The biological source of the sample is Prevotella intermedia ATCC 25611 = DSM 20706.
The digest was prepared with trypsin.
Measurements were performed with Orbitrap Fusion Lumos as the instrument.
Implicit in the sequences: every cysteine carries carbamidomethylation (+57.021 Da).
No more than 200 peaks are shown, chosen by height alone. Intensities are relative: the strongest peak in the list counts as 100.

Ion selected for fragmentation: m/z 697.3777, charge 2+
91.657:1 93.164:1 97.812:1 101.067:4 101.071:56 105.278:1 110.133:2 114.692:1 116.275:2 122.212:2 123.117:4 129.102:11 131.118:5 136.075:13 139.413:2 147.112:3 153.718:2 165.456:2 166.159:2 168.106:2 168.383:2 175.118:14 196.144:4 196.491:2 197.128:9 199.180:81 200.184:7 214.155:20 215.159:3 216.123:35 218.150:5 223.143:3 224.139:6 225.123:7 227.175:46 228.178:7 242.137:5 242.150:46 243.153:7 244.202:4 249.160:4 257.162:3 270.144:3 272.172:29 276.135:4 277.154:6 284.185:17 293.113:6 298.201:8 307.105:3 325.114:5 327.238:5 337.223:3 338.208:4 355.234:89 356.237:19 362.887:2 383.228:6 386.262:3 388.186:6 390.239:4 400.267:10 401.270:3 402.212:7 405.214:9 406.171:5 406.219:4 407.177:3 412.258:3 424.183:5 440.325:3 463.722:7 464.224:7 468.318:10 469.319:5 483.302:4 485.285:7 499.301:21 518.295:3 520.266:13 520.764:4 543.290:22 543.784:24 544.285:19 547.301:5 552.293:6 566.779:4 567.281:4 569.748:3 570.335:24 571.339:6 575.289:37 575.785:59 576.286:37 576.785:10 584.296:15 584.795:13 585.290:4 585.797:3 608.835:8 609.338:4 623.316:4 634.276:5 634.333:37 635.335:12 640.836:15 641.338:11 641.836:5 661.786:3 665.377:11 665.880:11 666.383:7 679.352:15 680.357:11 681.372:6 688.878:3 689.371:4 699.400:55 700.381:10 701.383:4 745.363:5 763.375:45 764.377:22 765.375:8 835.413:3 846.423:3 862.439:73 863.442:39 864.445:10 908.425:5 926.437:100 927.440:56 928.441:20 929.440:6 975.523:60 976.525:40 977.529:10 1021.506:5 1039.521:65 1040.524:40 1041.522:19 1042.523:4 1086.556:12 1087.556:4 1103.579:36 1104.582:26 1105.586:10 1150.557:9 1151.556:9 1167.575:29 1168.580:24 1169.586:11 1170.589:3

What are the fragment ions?
175.118 [y1], 272.172 [y2], 400.267 [y3], 547.301 [y4], 634.333 [y5], 763.375 [y6], 926.437 [y7], 463.722 [y7 2+], 1039.521 [y8], 520.266 [y8 2+], 1167.575 [y9], 584.296 [y9 2+], 640.836 [y10 2+], 227.175 [b2], 355.234 [b3], 468.318 [b4], 483.302 [y4-CH4SO], 570.335 [y5-CH4SO], 745.363 [y6-H2O], 862.439 [y7-CH4SO], 908.425 [y7-H2O], 975.523 [y8-CH4SO], 1021.506 [y8-H2O], 1103.579 [y9-CH4SO], 1150.557 [y9-NH3], 552.293 [y9-CH4SO 2+], 575.289 [y9-H2O 2+], 575.785 [y9-NH3 2+], 608.835 [y10-CH4SO 2+], 337.223 [b3-H2O], 338.208 [b3-NH3], 199.180 [a2], 327.238 [a3], 440.325 [a4], 665.377 [precursor-CH4SO 2+], 214.155 [LQ-CO internal], 242.150 [LQ internal], 249.160 [LY-CO internal], 276.135 [M(ox)K internal], 277.154 [LY internal], 293.113 [YE internal], 405.214 [QLY internal], 518.295 [LQLY internal], 101.071 [imm(Q)], 136.075 [imm(Y)], 200.184 [a2 iso1], 215.159 [LQ-CO internal iso1], 228.178 [b2 iso1], 243.153 [LQ internal iso1], 356.237 [b3 iso1], 401.270 [y3 iso1], 406.219 [QLY internal iso1], 464.224 [y7 2+ iso1], 469.319 [b4 iso1], 520.764 [y8 2+ iso1], 571.339 [y5-CH4SO iso1], 576.286 [y9-NH3 2+ iso1], 576.785 [y9-NH3 2+ iso2], 584.795 [y9 2+ iso1], 609.338 [y10-CH4SO 2+ iso1], 635.335 [y5 iso1], 641.338 [y10 2+ iso1], 641.836 [y10 2+ iso2], 665.880 [precursor-CH4SO 2+ iso1], 666.383 [precursor-CH4SO 2+ iso2], 764.377 [y6 iso1], 765.375 [y6 iso2], 863.442 [y7-CH4SO iso1], 864.445 [y7-CH4SO iso2], 927.440 [y7 iso1], 928.441 [y7 iso2], 929.440 [y7 iso3], 976.525 [y8-CH4SO iso1], 977.529 [y8-CH4SO iso2], 1040.524 [y8 iso1], 1041.522 [y8 iso2], 1042.523 [y8 iso3], 1104.582 [y9-CH4SO iso1], 1105.586 [y9-CH4SO iso2], 1151.556 [y9-NH3 iso1], 1168.580 [y9 iso1], 1169.586 [y9 iso2], 1170.589 [y9 iso3]

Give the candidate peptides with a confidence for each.
LLQLYESM(ox)KPR (0.99)

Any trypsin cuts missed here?
None.